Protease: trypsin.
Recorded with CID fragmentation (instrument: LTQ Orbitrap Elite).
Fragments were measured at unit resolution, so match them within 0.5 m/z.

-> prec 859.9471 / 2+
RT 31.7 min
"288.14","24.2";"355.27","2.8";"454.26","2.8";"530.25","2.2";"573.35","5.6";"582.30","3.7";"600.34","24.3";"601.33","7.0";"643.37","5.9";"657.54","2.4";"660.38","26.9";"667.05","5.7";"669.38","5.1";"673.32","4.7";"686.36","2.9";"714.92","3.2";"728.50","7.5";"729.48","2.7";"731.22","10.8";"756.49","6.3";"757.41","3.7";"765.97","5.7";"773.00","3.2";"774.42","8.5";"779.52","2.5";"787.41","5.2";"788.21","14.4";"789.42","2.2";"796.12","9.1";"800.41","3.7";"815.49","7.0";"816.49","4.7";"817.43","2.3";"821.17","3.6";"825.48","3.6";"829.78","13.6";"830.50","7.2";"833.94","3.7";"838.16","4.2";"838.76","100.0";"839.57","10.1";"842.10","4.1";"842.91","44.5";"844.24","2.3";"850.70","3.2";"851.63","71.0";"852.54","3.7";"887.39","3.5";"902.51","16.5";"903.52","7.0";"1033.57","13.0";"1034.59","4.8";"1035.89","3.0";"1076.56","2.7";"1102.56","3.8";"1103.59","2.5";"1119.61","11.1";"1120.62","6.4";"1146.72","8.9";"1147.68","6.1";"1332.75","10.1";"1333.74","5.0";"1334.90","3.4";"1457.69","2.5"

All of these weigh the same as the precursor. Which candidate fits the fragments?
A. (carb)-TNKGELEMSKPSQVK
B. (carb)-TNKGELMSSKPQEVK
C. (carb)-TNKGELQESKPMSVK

(carb)-TNKGELMSSKPQEVK, option B. Matched b and y ions by option: 11 for A, 15 for B and 8 for C.

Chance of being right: 0.85
Peak assignments: 600.34 is y5 | 728.50 is y6 | 815.49 is y7 | 902.51 is y8 | 1033.57 is y9 | 1146.72 is y10 | 1332.75 is y12 | 667.05 is y12²⁺ | 731.22 is y13²⁺ | 788.21 is y14²⁺ | 573.35 is b5 | 686.36 is b6 | 817.43 is b7 | 1119.61 is b10 | 582.30 is y5-H2O | 669.38 is b6-NH3 | 800.41 is b7-NH3 | 887.39 is b8-NH3 | 1102.56 is b10-NH3 | 601.33 is y5+i | 729.48 is y6+i | 816.49 is y7+i | 903.52 is y8+i | 1034.59 is y9+i | 1103.59 is b10-NH3+i | 1120.62 is b10+i | 1147.68 is y10+i | 1333.74 is y12+i